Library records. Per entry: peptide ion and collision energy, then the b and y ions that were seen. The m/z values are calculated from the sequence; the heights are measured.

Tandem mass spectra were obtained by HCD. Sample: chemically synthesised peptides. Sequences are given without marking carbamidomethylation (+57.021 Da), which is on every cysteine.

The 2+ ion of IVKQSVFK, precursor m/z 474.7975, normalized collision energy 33
147.113 [25] (y1)
213.160 [13] (b2)
294.181 [22] (y2)
368.721 [22] (y6^2)
393.250 [5] (y3)
418.255 [21] (y7^2)
469.313 [2] (b4)
480.282 [22] (y4)
556.345 [2] (b5)
608.340 [38] (y5)
655.414 [3] (b6)
736.435 [100] (y6)
835.504 [33] (y7)

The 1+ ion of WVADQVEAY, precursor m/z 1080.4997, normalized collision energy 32
182.081 [20] (y1)
253.118 [9] (y2)
286.155 [100] (b2)
357.192 [36] (b3)
382.161 [3] (y3)
472.219 [51] (b4)
600.278 [51] (b5)
609.288 [4] (y5)
699.346 [26] (b6)
828.389 [9] (b7)
899.426 [9] (b8)

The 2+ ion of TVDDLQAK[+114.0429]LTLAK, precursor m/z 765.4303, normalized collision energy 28
147.113 [26] (y1)
201.123 [65] (b2)
218.150 [31] (y2)
316.150 [14] (b3)
331.234 [19] (y3)
431.177 [43] (b4)
432.282 [40] (y4)
544.261 [25] (b5)
545.366 [39] (y5)
550.345 [16] (y9^2)
607.859 [15] (y10^2)
665.372 [89] (y11^2)
672.320 [9] (b6)
714.906 [12] (y12^2)
743.357 [14] (b7)
787.504 [47] (y6)
858.541 [100] (y7)
985.495 [9] (b8)
986.599 [97] (y8)
1099.683 [29] (y9)
1214.710 [23] (y10)
1312.711 [14] (b11)
1329.737 [94] (y11)
1383.748 [9] (b12)

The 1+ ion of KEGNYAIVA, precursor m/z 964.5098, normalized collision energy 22
429.209 [3] (b4)
592.273 [9] (b5)
663.310 [28] (b6)
707.372 [3] (y7)
776.394 [91] (b7)
836.415 [3] (y8)
875.462 [100] (b8)

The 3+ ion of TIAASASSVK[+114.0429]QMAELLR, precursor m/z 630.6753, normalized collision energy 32
175.119 [32] (y1)
215.139 [100] (b2)
286.176 [32] (b3)
288.203 [12] (y2)
357.213 [8] (b4)
401.287 [22] (y3)
530.330 [28] (y4)
551.805 [30] (y8^2)
601.367 [69] (y5)
644.856 [18] (y10^2)
688.372 [23] (y11^2)
723.890 [15] (y12^2)
732.407 [67] (y6)
767.406 [16] (y13^2)
802.925 [16] (y14^2)
838.443 [61] (y15^2)
860.466 [91] (y7)
1102.604 [85] (y8)
1201.672 [28] (y9)
1288.704 [35] (y10)
1375.736 [29] (y11)

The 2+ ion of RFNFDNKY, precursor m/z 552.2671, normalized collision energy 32
182.081 [13] (y1)
304.177 [8] (b2)
310.176 [13] (y2)
418.220 [25] (b3)
424.219 [7] (y3)
461.730 [2] (b7^2)
565.288 [24] (b4)
680.315 [100] (b5)
794.358 [46] (b6)
922.453 [9] (b7)

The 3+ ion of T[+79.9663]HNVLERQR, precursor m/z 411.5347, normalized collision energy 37
175.119 [34] (y1)
230.143 [23] (y3^2)
294.664 [2] (y4^2)
303.178 [19] (y2)
351.206 [28] (y5^2)
400.741 [30] (y6^2)
457.762 [100] (y7^2)
526.291 [13] (y8^2)
588.321 [4] (y4)
701.405 [6] (y5)
800.474 [2] (y6)

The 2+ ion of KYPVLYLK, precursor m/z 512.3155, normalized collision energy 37
147.113 [36] (y1)
260.197 [26] (y2)
292.166 [15] (b2)
366.736 [15] (y6^2)
423.260 [44] (y3)
536.344 [44] (y4)
601.371 [5] (b5)
635.413 [15] (y5)
732.465 [100] (y6)
895.529 [15] (y7)

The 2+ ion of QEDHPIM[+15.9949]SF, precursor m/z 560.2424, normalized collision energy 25
166.086 [64] (y1)
253.118 [100] (y2)
258.108 [6] (b2)
400.154 [31] (y3)
434.187 [29] (b7^2)
477.703 [24] (b8^2)
510.194 [11] (b4)
607.247 [4] (b5)
610.291 [28] (y5)
720.331 [23] (b6)
747.349 [3] (y6)
862.376 [12] (y7)
867.367 [45] (b7)
954.399 [26] (b8)
991.419 [7] (y8)

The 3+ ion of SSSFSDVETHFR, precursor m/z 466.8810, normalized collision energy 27
175.071 [50] (b2)
175.119 [8] (y1)
230.127 [3] (y3^2)
262.103 [3] (b3)
280.651 [10] (y4^2)
322.187 [16] (y2)
345.172 [4] (y5^2)
394.706 [25] (y6^2)
452.220 [17] (y7^2)
459.246 [18] (y3)
495.736 [100] (y8^2)
560.294 [35] (y4)
569.270 [53] (y9^2)
612.786 [84] (y10^2)
656.302 [16] (y11^2)
689.337 [40] (y5)
788.405 [15] (y6)
903.432 [16] (y7)
990.464 [34] (y8)

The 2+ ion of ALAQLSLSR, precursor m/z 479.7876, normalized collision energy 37
175.119 [28] (y1)
185.128 [100] (b2)
231.637 [1] (y4^2)
256.166 [13] (b3)
262.151 [18] (y2)
375.235 [15] (y3)
384.224 [3] (b4)
462.267 [82] (y4)
575.351 [92] (y5)
703.410 [43] (y6)
774.447 [92] (y7)
887.531 [2] (y8)

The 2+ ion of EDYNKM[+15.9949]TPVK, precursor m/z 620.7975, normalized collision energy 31
147.113 [73] (y1)
245.077 [39] (b2)
246.181 [13] (y2)
343.234 [51] (y3)
417.231 [20] (y7^2)
444.282 [26] (y4)
498.763 [100] (y8^2)
556.276 [46] (y9^2)
591.317 [51] (y5)
719.412 [34] (y6)
833.455 [30] (y7)
996.518 [24] (y8)

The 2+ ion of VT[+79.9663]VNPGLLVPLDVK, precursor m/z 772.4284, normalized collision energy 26
147.113 [4] (y1)
246.181 [8] (y2)
281.090 [4] (b2)
361.208 [2] (y3)
380.158 [1] (b3)
494.201 [13] (b4)
525.832 [18] (y10^2)
571.345 [68] (y5)
582.853 [9] (y11^2)
670.413 [20] (y6)
722.894 [4] (y13^2)
761.359 [2] (b7)
783.497 [22] (y7)
874.443 [3] (b8)
896.582 [6] (y8)
953.603 [10] (y9)
973.512 [3] (b9)
1050.656 [100] (y10)
1164.699 [25] (y11)
1263.767 [4] (y12)